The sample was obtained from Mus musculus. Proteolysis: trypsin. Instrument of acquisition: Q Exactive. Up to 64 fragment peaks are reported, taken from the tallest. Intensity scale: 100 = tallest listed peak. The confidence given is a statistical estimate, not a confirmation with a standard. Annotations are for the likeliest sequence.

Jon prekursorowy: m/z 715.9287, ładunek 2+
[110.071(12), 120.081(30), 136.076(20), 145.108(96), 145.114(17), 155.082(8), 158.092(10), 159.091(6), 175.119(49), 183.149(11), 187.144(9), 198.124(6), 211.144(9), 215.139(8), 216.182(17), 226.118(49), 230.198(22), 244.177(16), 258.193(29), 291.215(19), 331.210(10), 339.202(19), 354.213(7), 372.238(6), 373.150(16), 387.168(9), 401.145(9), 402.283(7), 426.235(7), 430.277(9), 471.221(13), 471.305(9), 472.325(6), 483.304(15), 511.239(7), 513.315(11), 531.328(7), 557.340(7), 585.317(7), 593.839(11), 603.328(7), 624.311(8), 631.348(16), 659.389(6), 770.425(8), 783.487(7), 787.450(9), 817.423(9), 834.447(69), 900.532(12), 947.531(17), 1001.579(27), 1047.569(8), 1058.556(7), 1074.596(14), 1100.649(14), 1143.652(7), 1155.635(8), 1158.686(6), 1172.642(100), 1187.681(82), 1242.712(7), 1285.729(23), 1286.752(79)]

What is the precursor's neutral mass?
Using (m/z − 1.00728) × 2, the mass is 1429.843 Da.

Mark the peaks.
145.108: cleaved tag
216.182: a1+
244.177: b1+
331.210: b2+
387.168: internal-PGMT
402.283: a3+
430.277: b3+
513.315: b4-H2O+
531.328: b4+
593.839: b10++
631.348: y6+
770.425: y7-NH3+
783.487: b6-NH3+
787.450: y7+
900.532: y8+
1001.579: y9+
1100.649: y10+
1187.681: y11+

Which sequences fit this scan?
* [+144.1021]-VSVTIRPGMTLL | 99%

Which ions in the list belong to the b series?
b1, b2, b3, b4 and b10.